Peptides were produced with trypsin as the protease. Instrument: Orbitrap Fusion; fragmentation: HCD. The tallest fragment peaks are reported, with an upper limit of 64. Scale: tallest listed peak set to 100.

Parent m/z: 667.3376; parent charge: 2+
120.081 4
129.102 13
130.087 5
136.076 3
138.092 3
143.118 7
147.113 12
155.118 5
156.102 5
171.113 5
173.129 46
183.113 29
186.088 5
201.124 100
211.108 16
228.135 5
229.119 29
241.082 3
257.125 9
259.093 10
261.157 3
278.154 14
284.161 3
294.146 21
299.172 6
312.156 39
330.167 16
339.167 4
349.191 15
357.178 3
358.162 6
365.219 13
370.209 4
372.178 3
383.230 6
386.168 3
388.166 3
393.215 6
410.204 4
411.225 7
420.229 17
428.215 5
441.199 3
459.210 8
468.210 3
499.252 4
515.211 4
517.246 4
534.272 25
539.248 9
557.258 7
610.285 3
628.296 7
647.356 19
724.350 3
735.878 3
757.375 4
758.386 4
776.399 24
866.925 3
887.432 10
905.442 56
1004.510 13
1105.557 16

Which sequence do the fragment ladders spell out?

Charge 2+ and m/z 667.3376 put the neutral mass of the precursor at 1332.661 Da.

y series from the C-terminal end, starting value H2O + H+ (19.018):
y1 147.113: +128.095 = K
y2 278.154: +131.041 = M
y3 349.191: +71.037 = A
y4 420.229: +71.038 = A
y5 534.272: +114.043 = N
y6 647.356: +113.084 = L/I
y7 776.399: +129.043 = E
y8 905.442: +129.043 = E
y9 1004.510: +99.068 = V
y10 1105.557: +101.047 = T
From the final y ion to the full peptide (MH+): 228.11 = a gap that fits D + L/I, or E + V, or M + P (order open)

Reading the b ions from the N-terminus, with a proton (1.007) as the start:
b2 229.119: +228.112 = a gap that fits D + L/I, or E + V, or M + P (order open)
b3 330.167: +101.048 = T

Partial sequence: [gap 228.112]TVEELNAAMK. L = Leu or Ile.

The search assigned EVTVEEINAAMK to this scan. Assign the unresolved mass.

228.112 = EV (calculated 228.111)
The whole peptide comes to 1332.660 Da, against 1332.661 measured.

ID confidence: 0.99
Peak identities: 129.102 = y1-H2O; 130.087 = y1-NH3; 147.113 = y1; 186.088 = int(NA); 201.124 = a2; 211.108 = b2-H2O; 228.135 = int(IN); 229.119 = b2; 241.082 = int(EE-H2O); 257.125 = int(NAA); 259.093 = int(EE); 278.154 = y2; 299.172 = int(INA); 312.156 = b3-H2O; 330.167 = b3; 339.167 = int(EIN-H2O); 349.191 = y3; 357.178 = int(EIN); 358.162 = int(VEE); 370.209 = int(INAA); 372.178 = int(EEI); 388.166 = int(NAAM); 411.225 = b4-H2O; 420.229 = y4; 428.215 = int(EINA); 459.210 = int(TVEE); 517.246 = y5-NH3; 534.272 = y5; 647.356 = y6; 758.386 = y7-H2O; 776.399 = y7; 887.432 = y8-H2O; 905.442 = y8; 1004.510 = y9; 1105.557 = y10